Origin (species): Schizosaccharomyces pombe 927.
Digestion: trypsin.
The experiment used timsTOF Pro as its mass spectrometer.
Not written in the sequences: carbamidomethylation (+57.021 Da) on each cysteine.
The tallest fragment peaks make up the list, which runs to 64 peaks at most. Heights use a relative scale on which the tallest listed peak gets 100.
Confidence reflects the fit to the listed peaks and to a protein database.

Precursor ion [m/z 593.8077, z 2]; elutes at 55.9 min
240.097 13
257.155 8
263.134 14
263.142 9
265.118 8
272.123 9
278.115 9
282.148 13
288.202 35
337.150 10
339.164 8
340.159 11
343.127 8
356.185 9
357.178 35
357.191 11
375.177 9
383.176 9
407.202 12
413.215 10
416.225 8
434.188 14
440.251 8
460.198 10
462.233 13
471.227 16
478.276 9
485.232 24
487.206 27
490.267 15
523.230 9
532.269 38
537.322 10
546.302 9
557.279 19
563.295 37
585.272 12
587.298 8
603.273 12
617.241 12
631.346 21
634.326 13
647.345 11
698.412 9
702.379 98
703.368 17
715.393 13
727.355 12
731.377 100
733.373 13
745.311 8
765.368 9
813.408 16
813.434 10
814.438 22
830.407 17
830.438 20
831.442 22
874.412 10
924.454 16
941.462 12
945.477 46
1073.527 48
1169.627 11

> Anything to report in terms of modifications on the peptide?
No, none to report.

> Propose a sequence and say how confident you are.
  LDQQAVEDLR - very strong

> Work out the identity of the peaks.
702.38 -> y6; 1073.53 -> y9; 532.27 -> y4; 288.20 -> y2; 357.18 -> b3; 485.23 -> b4; 831.44 -> y7 13C; 631.35 -> y5; 830.44 -> y7; 813.41 -> y7-17; 941.46 -> y8-17; 407.20 -> y7-17^2+; 339.16 -> b3-18

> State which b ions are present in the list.
b3 and b4.

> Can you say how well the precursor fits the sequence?
By calculation the m/z is 593.8068, which means an error of +1.6 ppm.